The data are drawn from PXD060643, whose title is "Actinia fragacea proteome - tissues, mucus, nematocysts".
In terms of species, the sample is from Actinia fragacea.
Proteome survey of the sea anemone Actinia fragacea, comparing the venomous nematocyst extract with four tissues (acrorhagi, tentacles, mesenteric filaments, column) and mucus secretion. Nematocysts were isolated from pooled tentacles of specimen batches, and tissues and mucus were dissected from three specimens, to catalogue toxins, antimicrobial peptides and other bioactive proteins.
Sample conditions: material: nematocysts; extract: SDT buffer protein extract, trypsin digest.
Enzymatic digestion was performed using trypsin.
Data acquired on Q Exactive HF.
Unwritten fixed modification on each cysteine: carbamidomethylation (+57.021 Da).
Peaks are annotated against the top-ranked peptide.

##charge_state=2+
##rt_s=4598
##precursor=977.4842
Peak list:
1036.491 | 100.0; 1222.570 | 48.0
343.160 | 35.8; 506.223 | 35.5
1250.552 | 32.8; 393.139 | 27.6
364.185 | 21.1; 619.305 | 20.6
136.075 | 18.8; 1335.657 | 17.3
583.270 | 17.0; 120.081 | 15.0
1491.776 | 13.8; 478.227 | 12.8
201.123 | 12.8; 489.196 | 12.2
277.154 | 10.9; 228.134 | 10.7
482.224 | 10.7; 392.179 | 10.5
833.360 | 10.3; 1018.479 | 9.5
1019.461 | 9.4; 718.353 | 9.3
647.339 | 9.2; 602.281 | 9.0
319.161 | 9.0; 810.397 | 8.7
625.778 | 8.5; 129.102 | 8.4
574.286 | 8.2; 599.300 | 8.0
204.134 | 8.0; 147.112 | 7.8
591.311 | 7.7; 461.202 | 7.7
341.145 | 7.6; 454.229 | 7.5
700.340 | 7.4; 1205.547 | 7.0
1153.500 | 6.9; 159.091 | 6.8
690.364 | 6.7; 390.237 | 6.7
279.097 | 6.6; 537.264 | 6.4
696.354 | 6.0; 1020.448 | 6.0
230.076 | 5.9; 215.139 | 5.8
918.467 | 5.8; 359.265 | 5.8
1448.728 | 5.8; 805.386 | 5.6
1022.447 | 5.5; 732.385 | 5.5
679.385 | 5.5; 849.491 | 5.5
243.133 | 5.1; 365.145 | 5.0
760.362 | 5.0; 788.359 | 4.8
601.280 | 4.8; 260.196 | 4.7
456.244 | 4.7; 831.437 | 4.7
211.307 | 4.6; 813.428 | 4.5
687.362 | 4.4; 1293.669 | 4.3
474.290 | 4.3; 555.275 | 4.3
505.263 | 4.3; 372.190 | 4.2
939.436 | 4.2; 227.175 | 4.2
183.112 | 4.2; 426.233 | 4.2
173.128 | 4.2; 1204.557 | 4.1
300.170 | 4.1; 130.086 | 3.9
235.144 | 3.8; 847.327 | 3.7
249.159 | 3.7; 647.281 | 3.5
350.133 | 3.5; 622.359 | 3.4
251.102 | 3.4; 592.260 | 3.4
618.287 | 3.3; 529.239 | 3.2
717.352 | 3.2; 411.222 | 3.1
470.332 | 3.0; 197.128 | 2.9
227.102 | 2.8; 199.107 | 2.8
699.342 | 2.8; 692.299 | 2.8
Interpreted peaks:
y1 +K	147.112
y2 +G	204.134
y3 +D	319.161
y4 +Y	482.224
y5 +T	583.270
y6 +L	696.354
y7 +N	810.397
y8 +E	939.436
y9 +P	1036.491
y10 +W	1222.570
y11 +L	1335.657
y12 +L	1448.728
b2 +IN	228.134
b3 +D	343.160
b4 +Y	506.223
b5 +L	619.305
b6 +L	732.385
b7 +W	918.467
y1-H2O	129.102
y1-NH3	130.086
y9-H2O	1018.479
y9-NH3	1019.461
y10-H2O	1204.557
y10-NH3	1205.547
b4-NH3	489.196
b5-NH3	602.281
a4	478.227
a5	591.311
internal-LT-H2O	197.128
internal-PE-CO	199.107
internal-LT	215.139
internal-PE	227.102
internal-LL	227.175
internal-ND	230.076
internal-YL-CO	249.159
internal-DY-CO	251.102
internal-YL	277.154
internal-DY	279.097
internal-LW	300.170
internal-PEN	341.145
internal-YLL	390.237
internal-DYL	392.179
internal-NDY	393.139
internal-PENL	454.229
internal-DYLL	505.263
internal-PENLT	555.275
Imm-Y	136.075
Imm-W	159.091
Candidate: INDYLLWPENLTYDGK (0.99)
PTMs: none
Chemical formula: C91H132N20O28
Calculated monoisotopic mass: 1952.9520 Da
Precursor mass error: +0.9 ppm
Share of listed intensity explained: 63%
Backbone bonds with an ion: 14 of 15
Residues whose order the peaks leave open: I1-N2